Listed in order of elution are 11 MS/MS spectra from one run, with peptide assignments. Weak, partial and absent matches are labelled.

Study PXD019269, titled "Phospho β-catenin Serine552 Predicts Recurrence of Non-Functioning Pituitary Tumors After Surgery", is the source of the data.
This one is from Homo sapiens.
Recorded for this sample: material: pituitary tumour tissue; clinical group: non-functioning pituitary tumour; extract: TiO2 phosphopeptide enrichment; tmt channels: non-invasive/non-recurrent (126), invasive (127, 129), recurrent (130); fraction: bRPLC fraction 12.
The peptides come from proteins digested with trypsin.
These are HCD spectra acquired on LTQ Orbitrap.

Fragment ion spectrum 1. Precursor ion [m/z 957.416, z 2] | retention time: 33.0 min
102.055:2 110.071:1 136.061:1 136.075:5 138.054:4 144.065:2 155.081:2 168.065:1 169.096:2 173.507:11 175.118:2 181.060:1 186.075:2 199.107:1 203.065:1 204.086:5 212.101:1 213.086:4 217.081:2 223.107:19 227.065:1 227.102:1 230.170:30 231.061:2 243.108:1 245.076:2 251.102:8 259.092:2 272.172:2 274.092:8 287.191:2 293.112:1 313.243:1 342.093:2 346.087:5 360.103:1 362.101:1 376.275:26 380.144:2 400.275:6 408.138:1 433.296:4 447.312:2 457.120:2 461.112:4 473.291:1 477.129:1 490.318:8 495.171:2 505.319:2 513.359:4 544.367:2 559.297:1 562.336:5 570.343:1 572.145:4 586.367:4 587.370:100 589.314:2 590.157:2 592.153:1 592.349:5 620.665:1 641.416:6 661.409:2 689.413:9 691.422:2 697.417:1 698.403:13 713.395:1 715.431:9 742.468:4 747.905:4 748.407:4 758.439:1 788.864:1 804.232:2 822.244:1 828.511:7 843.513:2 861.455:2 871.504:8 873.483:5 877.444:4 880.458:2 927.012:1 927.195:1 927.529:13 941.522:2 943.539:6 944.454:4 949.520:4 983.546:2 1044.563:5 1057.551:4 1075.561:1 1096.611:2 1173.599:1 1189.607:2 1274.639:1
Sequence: SYEDDDDMDLQPNK[+229.1629] - firm, 99%
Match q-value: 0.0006
Neutral mass: 1912.817 Da
Assigned peaks: 376.275 [y1], 490.318 [y2], 587.370 [y3], 715.431 [y4], 828.511 [y5], 943.539 [y6], 1189.607 [y8], 251.102 [b2], 380.144 [b3], 495.171 [b4], 473.291 [y2-NH3], 570.343 [y3-NH3], 697.417 [y4-H2O], 698.403 [y4-NH3], 1057.551 [y7-NH3], 822.244 [b7-H2O], 223.107 [a2], 203.065 [internal-DD-CO], 212.101 [internal-PN], 217.081 [internal-ED-CO], 227.065 [internal-ED-H2O], 231.061 [internal-DD], 245.076 [internal-ED], 293.112 [internal-YE], 342.093 [internal-EDD-H2O], 346.087 [internal-DDD], 360.103 [internal-EDD], 362.101 [internal-DDM], 408.138 [internal-YED], 461.112 [internal-DDDD], 477.129 [internal-DDDM], 102.055 [immonium E], 136.075 [immonium Y], 230.170 [tag ion]

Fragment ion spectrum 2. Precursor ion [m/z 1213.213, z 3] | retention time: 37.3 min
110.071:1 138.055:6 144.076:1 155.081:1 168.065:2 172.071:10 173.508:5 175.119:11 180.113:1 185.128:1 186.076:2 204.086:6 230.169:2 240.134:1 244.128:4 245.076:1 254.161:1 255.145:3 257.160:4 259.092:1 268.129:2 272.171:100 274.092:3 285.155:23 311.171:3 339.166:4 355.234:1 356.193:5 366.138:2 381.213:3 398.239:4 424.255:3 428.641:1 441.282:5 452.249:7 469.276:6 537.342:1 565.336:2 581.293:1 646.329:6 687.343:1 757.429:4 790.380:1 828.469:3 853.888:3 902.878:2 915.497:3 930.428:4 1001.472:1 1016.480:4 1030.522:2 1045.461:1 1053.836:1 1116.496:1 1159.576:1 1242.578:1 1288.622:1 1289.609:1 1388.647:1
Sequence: NGILAIEGTGSDVDDDM[+15.9949]SGDEK[+229.1629]QDNESNVDPR - good, 90%
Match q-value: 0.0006
Neutral mass: 3636.617 Da
Assigned peaks: 175.119 [y1], 272.171 [y2], 687.343 [y6], 930.428 [y8], 1045.461 [y9], 172.071 [b2], 285.155 [b3], 398.239 [b4], 469.276 [b5], 254.161 [y2-H2O], 255.145 [y2-NH3], 268.129 [b3-NH3], 381.213 [b4-NH3], 452.249 [b5-NH3], 565.336 [b6-NH3], 144.076 [a2], 257.160 [a3], 441.282 [a5], 185.128 [internal-LA], 245.076 [internal-DE], 355.234 [internal-GILA], 230.169 [tag ion]

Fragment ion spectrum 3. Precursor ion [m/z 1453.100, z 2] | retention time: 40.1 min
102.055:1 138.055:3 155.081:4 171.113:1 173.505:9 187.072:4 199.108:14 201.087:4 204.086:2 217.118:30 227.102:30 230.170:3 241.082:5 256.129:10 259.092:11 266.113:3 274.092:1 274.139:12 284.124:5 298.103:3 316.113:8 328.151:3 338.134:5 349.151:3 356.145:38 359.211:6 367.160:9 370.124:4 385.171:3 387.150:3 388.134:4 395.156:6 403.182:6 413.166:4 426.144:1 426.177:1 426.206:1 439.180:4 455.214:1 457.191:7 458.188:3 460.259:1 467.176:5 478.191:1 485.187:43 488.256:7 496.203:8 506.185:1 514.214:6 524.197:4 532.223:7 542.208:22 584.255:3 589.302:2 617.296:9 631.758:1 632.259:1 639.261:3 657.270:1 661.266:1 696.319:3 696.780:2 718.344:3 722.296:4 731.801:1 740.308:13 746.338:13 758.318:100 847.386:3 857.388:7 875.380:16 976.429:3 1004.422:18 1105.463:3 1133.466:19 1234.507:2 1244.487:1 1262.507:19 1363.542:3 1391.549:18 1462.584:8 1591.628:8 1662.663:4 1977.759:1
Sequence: [+229.1629]-EEEEEEEEEAEAGEEAVPEEEGPT - firm, 99%
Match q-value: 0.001
Neutral mass: 2904.185 Da
Assigned peaks: 217.118 [y2], 274.139 [y3], 403.182 [y4], 532.223 [y5], 661.266 [y6], 758.318 [y7], 857.388 [y8], 359.211 [b1], 488.256 [b2], 617.296 [b3], 746.338 [b4], 875.380 [b5], 1004.422 [b6], 1133.466 [b7], 1262.507 [b8], 1391.549 [b9], 1462.584 [b10], 1591.628 [b11], 1662.663 [b12], 1977.759 [b15], 102.055 [y1-H2O], 199.108 [y2-H2O], 256.129 [y3-H2O], 385.171 [y4-H2O], 514.214 [y5-H2O], 740.308 [y7-H2O], 1244.487 [b8-H2O], 460.259 [a2], 589.302 [a3], 718.344 [a4], 847.386 [a5], 976.429 [a6], 1105.463 [a7], 1234.507 [a8], 155.081 [internal-GP], 171.113 [internal-AV], 187.072 [internal-GE], 201.087 [internal-EA], 227.102 [internal-PE], 241.082 [internal-EE-H2O], 259.092 [internal-EE], 266.113 [internal-EGP-H2O], 284.124 [internal-EGP], 298.103 [internal-GEE-H2O], 316.113 [internal-GEE], 338.134 [internal-PEE-H2O], 356.145 [internal-PEE], 370.124 [internal-EEE-H2O], 387.150 [internal-EAGE], 388.134 [internal-EEE], 413.166 [internal-EEGP], 455.214 [internal-VPEE], 485.187 [internal-PEEE], 542.208 [internal-PEEEG], 639.261 [internal-PEEEGP], 230.170 [tag ion]

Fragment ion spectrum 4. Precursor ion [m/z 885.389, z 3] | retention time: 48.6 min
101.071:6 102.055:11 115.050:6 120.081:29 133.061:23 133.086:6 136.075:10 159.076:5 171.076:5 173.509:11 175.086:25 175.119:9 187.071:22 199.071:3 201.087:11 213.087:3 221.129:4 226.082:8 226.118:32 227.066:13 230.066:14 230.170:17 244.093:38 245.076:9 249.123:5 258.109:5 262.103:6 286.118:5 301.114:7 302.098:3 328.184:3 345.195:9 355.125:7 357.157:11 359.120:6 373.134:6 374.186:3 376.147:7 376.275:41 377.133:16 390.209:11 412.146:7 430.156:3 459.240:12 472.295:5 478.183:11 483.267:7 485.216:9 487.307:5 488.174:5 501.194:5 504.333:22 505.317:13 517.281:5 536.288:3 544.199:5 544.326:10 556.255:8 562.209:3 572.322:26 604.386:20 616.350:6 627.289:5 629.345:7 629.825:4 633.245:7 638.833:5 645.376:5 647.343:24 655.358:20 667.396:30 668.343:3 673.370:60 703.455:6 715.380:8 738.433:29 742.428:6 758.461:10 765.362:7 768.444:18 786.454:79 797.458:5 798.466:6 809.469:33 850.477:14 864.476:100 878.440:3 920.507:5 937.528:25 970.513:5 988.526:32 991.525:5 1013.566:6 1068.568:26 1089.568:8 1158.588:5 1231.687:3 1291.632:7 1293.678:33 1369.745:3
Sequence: [+229.1629]-DNLTLW[+15.9949]TSDTQGDEAEAGEGGEN - good, 90%
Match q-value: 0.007
Neutral mass: 2653.145 Da
Assigned peaks: 133.061 [y1], 262.103 [y2], 376.147 [y4], 562.209 [y6], 633.245 [y7], 345.195 [b1], 459.240 [b2], 572.322 [b3], 673.370 [b4], 786.454 [b5], 988.526 [b6], 1089.568 [b7], 1291.632 [b9], 115.050 [y1-H2O], 244.093 [y2-H2O], 245.076 [y2-NH3], 301.114 [y3-H2O], 302.098 [y3-NH3], 359.120 [y4-NH3], 544.199 [y6-H2O], 655.358 [b4-H2O], 768.444 [b5-H2O], 970.513 [b6-H2O], 1158.588 [b8-H2O], 544.326 [a3], 645.376 [a4], 758.461 [a5], 258.109 [internal-EAG], 373.134 [internal-GDEA], 430.156 [internal-QGDE], 101.071 [immonium Q], 102.055 [immonium E], 230.170 [tag ion]

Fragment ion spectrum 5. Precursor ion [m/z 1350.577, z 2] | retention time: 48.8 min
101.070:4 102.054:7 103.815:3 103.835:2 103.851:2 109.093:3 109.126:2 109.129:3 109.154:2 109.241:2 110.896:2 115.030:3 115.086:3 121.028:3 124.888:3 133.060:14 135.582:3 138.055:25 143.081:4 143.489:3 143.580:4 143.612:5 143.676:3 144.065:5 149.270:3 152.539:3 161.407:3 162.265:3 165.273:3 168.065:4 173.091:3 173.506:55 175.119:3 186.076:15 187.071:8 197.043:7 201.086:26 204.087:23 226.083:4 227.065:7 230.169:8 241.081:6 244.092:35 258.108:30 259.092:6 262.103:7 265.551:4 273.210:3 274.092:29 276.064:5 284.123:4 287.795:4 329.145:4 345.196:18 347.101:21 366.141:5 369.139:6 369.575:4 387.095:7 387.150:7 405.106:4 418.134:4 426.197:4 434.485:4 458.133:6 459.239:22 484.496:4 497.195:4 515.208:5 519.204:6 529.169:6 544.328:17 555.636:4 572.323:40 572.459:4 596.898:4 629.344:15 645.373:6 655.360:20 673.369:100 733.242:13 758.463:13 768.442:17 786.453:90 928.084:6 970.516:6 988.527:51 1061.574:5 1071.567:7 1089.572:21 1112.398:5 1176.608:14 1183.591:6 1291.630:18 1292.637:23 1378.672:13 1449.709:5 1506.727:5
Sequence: [+229.1629]-DNLTLW[+15.9949]TSDSAGEEC[+57.0215]DAAEGAEN - good, 90%
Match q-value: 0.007
Neutral mass: 2699.139 Da
Assigned peaks: 133.060 [y1], 262.103 [y2], 519.204 [y5], 345.196 [b1], 459.239 [b2], 572.323 [b3], 673.369 [b4], 786.453 [b5], 988.527 [b6], 1089.572 [b7], 1176.608 [b8], 1291.630 [b9], 1378.672 [b10], 1449.709 [b11], 1506.727 [b12], 244.092 [y2-H2O], 655.360 [b4-H2O], 768.442 [b5-H2O], 970.516 [b6-H2O], 1071.567 [b7-H2O], 544.328 [a3], 645.373 [a4], 758.463 [a5], 1061.574 [a7], 115.086 [internal-AA-CO], 143.081 [internal-AA], 173.091 [internal-AE-CO], 187.071 [internal-GE], 201.086 [internal-AE], 241.081 [internal-EE-H2O], 258.108 [internal-AGE], 259.092 [internal-EE], 276.064 [internal-C[+57.0215]D], 329.145 [internal-AAEG], 347.101 [internal-C[+57.0215]DA], 387.095 [internal-EC[+57.0215]D-H2O], 387.150 [internal-AGEE], 405.106 [internal-EC[+57.0215]D], 102.054 [immonium E], 230.169 [tag ion], 1292.637 [b9 M+1]

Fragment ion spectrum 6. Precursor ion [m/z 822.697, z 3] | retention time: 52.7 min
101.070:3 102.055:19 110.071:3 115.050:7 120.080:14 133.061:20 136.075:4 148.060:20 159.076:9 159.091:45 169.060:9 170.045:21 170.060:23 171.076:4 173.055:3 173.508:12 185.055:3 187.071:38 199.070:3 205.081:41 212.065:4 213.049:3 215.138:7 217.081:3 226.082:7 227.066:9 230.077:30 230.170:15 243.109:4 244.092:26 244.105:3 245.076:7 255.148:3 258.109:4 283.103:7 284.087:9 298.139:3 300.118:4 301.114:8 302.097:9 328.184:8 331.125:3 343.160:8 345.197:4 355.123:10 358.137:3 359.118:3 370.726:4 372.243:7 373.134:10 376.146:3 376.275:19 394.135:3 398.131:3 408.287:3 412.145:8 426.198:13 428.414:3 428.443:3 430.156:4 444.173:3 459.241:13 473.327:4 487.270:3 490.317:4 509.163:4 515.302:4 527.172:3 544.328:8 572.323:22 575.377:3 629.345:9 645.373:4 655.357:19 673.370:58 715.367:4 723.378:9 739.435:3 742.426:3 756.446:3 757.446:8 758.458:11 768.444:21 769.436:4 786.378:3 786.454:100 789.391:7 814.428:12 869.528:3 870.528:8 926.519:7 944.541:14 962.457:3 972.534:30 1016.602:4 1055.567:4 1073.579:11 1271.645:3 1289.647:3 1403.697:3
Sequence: [+229.1629]-DNLTLWTSENQGDEGDAGEGE - firm, 99%
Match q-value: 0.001
Neutral mass: 2465.069 Da
Assigned peaks: 148.060 [y1], 205.081 [y2], 345.197 [b1], 459.241 [b2], 572.323 [b3], 673.370 [b4], 786.454 [b5], 972.534 [b6], 1073.579 [b7], 1289.647 [b9], 1403.697 [b10], 187.071 [y2-H2O], 373.134 [y4-H2O], 444.173 [y5-H2O], 655.357 [b4-H2O], 768.444 [b5-H2O], 1055.567 [b7-H2O], 1271.645 [b9-H2O], 544.328 [a3], 645.373 [a4], 758.458 [a5], 944.541 [a6], 173.055 [internal-GD], 199.070 [internal-SE-H2O], 215.138 [internal-LT], 217.081 [internal-SE], 226.082 [internal-EN-H2O], 227.066 [internal-DE-H2O], 243.109 [internal-NQ], 244.092 [internal-EN], 245.076 [internal-DE], 258.109 [internal-AGE], 284.087 [internal-GDE-H2O], 301.114 [internal-QGD], 302.097 [internal-GDE], 331.125 [internal-SEN], 359.118 [internal-GDEG], 430.156 [internal-QGDE], 101.070 [immonium Q], 102.055 [immonium E], 159.091 [immonium W], 230.170 [tag ion]

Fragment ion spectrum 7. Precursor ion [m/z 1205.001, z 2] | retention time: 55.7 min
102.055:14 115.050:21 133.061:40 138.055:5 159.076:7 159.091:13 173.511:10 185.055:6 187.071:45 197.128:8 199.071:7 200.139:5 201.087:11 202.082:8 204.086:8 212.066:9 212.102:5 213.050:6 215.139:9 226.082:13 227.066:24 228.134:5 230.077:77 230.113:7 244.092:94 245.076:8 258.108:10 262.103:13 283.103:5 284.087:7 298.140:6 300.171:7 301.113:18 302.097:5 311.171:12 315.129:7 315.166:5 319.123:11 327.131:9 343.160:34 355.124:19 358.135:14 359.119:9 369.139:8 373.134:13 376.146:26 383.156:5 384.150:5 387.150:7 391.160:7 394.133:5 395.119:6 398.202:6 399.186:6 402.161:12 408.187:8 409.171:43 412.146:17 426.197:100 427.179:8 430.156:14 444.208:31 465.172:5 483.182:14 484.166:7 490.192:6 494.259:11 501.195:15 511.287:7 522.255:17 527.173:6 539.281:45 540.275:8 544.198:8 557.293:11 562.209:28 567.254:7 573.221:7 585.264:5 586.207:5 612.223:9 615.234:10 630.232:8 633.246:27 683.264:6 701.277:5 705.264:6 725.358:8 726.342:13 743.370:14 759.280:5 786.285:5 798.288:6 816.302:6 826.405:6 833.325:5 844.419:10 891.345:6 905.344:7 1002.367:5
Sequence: DNLTLWTSDTQGDEAEAGEGGEN - firm, 99%
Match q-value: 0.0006
Neutral mass: 2407.987 Da
Assigned peaks: 133.061 [y1], 262.103 [y2], 319.123 [y3], 376.146 [y4], 562.209 [y6], 633.246 [y7], 833.325 [y9], 230.077 [b2], 343.160 [b3], 444.208 [b4], 557.293 [b5], 743.370 [b6], 844.419 [b7], 115.050 [y1-H2O], 244.092 [y2-H2O], 245.076 [y2-NH3], 301.113 [y3-H2O], 302.097 [y3-NH3], 358.135 [y4-H2O], 359.119 [y4-NH3], 544.198 [y6-H2O], 615.234 [y7-H2O], 816.302 [y9-NH3], 212.066 [b2-H2O], 213.050 [b2-NH3], 426.197 [b4-H2O], 427.179 [b4-NH3], 539.281 [b5-H2O], 725.358 [b6-H2O], 726.342 [b6-NH3], 826.405 [b7-H2O], 202.082 [a2], 315.166 [a3], 159.076 [internal-GE-CO], 187.071 [internal-GE], 197.128 [internal-LT-H2O], 200.139 [internal-NL-CO], 201.087 [internal-EA], 212.102 [internal-TQ-H2O], 215.139 [internal-LT], 228.134 [internal-NL], 230.113 [internal-TQ], 258.108 [internal-EAG], 300.171 [internal-LW], 315.129 [internal-AGEG], 373.134 [internal-GDEA], 387.150 [internal-EAGE], 402.161 [internal-DTQG], 430.156 [internal-QGDE], 490.192 [internal-WTSD], 102.055 [immonium E], 159.091 [immonium W]

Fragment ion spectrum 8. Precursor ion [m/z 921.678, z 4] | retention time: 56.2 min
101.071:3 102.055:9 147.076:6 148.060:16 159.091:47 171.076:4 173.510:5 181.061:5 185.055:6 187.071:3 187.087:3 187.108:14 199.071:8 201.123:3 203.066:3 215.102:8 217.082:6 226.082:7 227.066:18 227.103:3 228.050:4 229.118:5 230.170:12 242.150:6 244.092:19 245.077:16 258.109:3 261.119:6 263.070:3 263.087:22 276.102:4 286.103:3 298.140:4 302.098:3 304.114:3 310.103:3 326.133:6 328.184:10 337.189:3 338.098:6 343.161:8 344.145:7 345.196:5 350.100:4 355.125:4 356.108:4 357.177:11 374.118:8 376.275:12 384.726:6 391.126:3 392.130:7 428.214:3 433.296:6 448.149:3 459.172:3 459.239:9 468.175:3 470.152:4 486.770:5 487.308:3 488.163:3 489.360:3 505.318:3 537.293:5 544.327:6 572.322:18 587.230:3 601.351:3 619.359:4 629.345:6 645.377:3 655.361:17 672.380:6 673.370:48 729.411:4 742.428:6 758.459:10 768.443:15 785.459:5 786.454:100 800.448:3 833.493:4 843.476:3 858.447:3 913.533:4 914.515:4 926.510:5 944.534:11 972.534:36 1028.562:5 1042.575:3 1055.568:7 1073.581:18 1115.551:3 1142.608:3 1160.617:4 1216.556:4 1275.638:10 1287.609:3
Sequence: [+229.1629]-DNLTLWTSDM[+15.9949]QGDGEEQNK[+229.1629]EALQDVEDE - good, 90%
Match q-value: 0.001
Neutral mass: 3682.683 Da
Assigned peaks: 148.060 [y1], 263.087 [y2], 392.130 [y3], 345.196 [b1], 459.239 [b2], 572.322 [b3], 673.370 [b4], 786.454 [b5], 972.534 [b6], 1073.581 [b7], 1160.617 [b8], 1275.638 [b9], 245.077 [y2-H2O], 374.118 [y3-H2O], 655.361 [b4-H2O], 768.443 [b5-H2O], 1055.568 [b7-H2O], 1142.608 [b8-H2O], 544.327 [a3], 645.377 [a4], 758.459 [a5], 944.534 [a6], 185.055 [internal-SD-H2O], 187.071 [internal-GE], 187.108 [internal-DV-CO], 201.123 [internal-VE-CO], 203.066 [internal-SD], 215.102 [internal-DV], 229.118 [internal-VE], 242.150 [internal-LQ], 244.092 [internal-QD], 258.109 [internal-EQ], 263.070 [internal-DM[+15.9949]], 276.102 [internal-M[+15.9949]Q], 286.103 [internal-TSD-H2O], 302.098 [internal-DGE], 304.114 [internal-TSD], 326.133 [internal-DVE-H2O], 343.161 [internal-QDV], 344.145 [internal-DVE], 350.100 [internal-SDM[+15.9949]], 357.177 [internal-LQD], 391.126 [internal-DM[+15.9949]Q], 428.214 [internal-ALQD], 448.149 [internal-DM[+15.9949]QG], 459.172 [internal-DVED], 487.308 [internal-K[+229.1629]E], 601.351 [internal-NK[+229.1629]E], 729.411 [internal-EQNK[+229.1629]], 101.071 [immonium Q], 102.055 [immonium E], 159.091 [immonium W], 230.170 [tag ion]

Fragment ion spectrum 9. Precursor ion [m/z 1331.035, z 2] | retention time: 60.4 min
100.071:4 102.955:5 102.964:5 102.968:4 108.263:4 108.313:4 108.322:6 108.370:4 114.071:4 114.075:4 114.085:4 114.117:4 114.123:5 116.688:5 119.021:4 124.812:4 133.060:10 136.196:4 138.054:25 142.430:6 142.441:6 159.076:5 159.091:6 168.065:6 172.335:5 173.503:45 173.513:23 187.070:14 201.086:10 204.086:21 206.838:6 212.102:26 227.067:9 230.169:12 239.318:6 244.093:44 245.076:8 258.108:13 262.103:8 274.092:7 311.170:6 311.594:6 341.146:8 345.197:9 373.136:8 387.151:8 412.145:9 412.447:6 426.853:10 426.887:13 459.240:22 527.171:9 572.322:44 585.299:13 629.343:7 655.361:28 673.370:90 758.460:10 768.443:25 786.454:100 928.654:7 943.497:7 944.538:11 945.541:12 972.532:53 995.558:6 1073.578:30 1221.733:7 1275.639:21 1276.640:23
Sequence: [+229.1629]-DNLTLWTS[+79.9663]EN[+0.9840]QGDEGDAGEGEN - tentative, 60%; [+229.1629]-DNLTLWTS[+79.9663]ENQ[+0.9840]GDEGDAGEGEN - speculative, 30%
Neutral mass: 2660.055 Da
Assigned peaks, assuming the first: 133.060 [y1], 262.103 [y2], 345.197 [b1], 459.240 [b2], 572.322 [b3], 673.370 [b4], 786.454 [b5], 972.532 [b6], 1073.578 [b7], 244.093 [y2-H2O], 245.076 [y2-NH3], 655.361 [b4-H2O], 768.443 [b5-H2O], 758.460 [a5], 944.538 [a6], 159.076 [internal-EG-CO], 187.070 [internal-EG], 258.108 [internal-AGE], 373.136 [internal-EN[+0.9840]Q], 159.091 [immonium W], 230.169 [tag ion], 945.541 [a6 M+1]

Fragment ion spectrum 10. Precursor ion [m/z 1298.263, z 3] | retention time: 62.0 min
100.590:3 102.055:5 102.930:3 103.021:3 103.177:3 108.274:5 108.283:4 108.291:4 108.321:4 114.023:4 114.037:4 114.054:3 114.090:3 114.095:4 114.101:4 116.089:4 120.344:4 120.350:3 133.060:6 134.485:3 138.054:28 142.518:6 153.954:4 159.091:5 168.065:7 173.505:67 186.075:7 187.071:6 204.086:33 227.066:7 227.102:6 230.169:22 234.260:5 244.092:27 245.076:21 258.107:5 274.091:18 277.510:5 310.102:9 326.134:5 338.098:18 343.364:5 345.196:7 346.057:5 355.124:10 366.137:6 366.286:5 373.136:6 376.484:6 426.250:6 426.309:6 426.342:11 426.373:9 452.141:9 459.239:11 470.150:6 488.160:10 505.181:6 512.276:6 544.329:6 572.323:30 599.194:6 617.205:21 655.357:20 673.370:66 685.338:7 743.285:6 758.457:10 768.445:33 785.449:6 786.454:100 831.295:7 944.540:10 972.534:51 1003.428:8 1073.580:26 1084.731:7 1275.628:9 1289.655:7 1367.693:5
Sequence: [+229.1629]-DNLTLWTSDMQGDGEEQNK[+229.1629]EALQDVEDEN[-17.0265]Q - speculative, 30%; [+229.1629]-DNLTLWTSDMQGDGEEQNK[+229.1629]EALQDVEDENQ[-17.0265] - speculative, 10%
The peaks do not settle the modification site.
Neutral mass: 3891.767 Da
Assigned peaks, assuming the first: 244.092 [y2], 373.136 [y3], 488.160 [y4], 617.205 [y5], 831.295 [y7], 345.196 [b1], 459.239 [b2], 572.323 [b3], 673.370 [b4], 786.454 [b5], 972.534 [b6], 1073.580 [b7], 1275.628 [b9], 227.066 [y2-NH3], 355.124 [y3-H2O], 470.150 [y4-H2O], 599.194 [y5-H2O], 655.357 [b4-H2O], 768.445 [b5-H2O], 544.329 [a3], 758.457 [a5], 944.540 [a6], 187.071 [internal-GE], 245.076 [internal-ED], 258.107 [internal-EQ], 102.055 [immonium E], 159.091 [immonium W], 230.169 [tag ion]

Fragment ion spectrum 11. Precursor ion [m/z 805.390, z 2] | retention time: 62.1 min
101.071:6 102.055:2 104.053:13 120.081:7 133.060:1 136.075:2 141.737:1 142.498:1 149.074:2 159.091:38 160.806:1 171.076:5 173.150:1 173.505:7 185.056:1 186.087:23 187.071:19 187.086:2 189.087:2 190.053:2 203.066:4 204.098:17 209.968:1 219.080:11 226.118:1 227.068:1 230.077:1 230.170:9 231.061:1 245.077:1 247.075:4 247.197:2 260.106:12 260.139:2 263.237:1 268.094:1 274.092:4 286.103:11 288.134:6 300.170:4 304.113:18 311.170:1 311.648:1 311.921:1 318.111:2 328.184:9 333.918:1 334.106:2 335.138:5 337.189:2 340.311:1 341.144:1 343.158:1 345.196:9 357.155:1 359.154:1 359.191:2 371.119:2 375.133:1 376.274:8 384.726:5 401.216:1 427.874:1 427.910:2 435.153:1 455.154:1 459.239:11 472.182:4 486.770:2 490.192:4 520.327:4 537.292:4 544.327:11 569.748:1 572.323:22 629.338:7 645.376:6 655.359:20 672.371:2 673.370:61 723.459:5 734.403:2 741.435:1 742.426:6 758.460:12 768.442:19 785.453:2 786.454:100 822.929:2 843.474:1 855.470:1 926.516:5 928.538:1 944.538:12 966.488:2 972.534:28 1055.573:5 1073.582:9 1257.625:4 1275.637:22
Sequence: [+229.1629]-DNLTLWTSDMQG - firm, 99%
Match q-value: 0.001
Neutral mass: 1608.765 Da
Assigned peaks: 204.098 [y2], 335.138 [y3], 345.196 [b1], 459.239 [b2], 572.323 [b3], 673.370 [b4], 786.454 [b5], 972.534 [b6], 1073.582 [b7], 1275.637 [b9], 186.087 [y2-H2O], 187.071 [y2-NH3], 318.111 [y3-NH3], 655.359 [b4-H2O], 768.442 [b5-H2O], 1055.573 [b7-H2O], 1257.625 [b9-H2O], 544.327 [a3], 645.376 [a4], 758.460 [a5], 944.538 [a6], 171.076 [internal-TS-H2O], 185.056 [internal-SD-H2O], 189.087 [internal-TS], 203.066 [internal-SD], 219.080 [internal-DM-CO], 247.075 [internal-DM], 260.106 [internal-MQ], 260.139 [internal-WT-CO], 286.103 [internal-TSD-H2O], 288.134 [internal-WT], 300.170 [internal-LW], 304.113 [internal-TSD], 334.106 [internal-SDM], 375.133 [internal-DMQ], 401.216 [internal-TLW], 435.153 [internal-TSDM], 490.192 [internal-WTSD], 101.071 [immonium Q], 104.053 [immonium M], 159.091 [immonium W], 230.170 [tag ion]